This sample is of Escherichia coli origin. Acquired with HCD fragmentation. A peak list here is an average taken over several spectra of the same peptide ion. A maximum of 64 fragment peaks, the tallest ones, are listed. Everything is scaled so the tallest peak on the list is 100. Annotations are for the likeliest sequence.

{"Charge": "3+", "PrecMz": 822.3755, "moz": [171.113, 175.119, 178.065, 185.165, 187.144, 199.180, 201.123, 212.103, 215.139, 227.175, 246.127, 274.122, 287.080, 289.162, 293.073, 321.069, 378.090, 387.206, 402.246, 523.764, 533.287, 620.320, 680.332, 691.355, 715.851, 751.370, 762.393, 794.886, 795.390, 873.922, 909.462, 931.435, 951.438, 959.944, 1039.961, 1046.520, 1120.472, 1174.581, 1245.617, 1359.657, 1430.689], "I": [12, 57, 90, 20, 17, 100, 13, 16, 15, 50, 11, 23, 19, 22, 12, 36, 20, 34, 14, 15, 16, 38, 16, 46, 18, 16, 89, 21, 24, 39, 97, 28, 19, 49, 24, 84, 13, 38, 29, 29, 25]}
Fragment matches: 175.119 (y1) | 199.180 (a2) | 227.175 (b2) | 246.127 (internal LC[+57.0215]-CO) | 274.122 (internal LC[+57.0215]) | 289.162 (y2) | 293.073 (internal C[+57.0215]C[+57.0215]-CO) | 321.069 (internal C[+57.0215]C[+57.0215]) | 378.090 (internal C[+57.0215]C[+57.0215]G) | 387.206 (b3) | 402.246 (y3) | 523.764 (y9 2+) | 533.287 (y4) | 620.320 (y5) | 680.332 (y12 2+) | 691.355 (y6) | 715.851 (y13 2+) | 751.370 (y14 2+) | 762.393 (y7) | 794.886 (y15 2+) | 795.390 (y15 2+ isotope) | 873.922 (y17 2+) | 909.462 (y8) | 931.435 (y18 2+) | 951.438 (y19-NH3 2+) | 959.944 (y19 2+) | 1039.961 (y20 2+) | 1046.520 (y9) | 1174.581 (y10) | 1245.617 (y11) | 1359.657 (y12) | 1430.689 (y13)
Matches:
- ILC[+57.0215]C[+57.0215]GN[+0.9840]GTSAANAQHFAASMINR | 99%
Explained intensity: 84%; From protein: DnaA initiator-associating protein DiaA (diaA, P66817); Location: 44-66; Protein's organism: Escherichia coli; Order taken from the database: G7-T8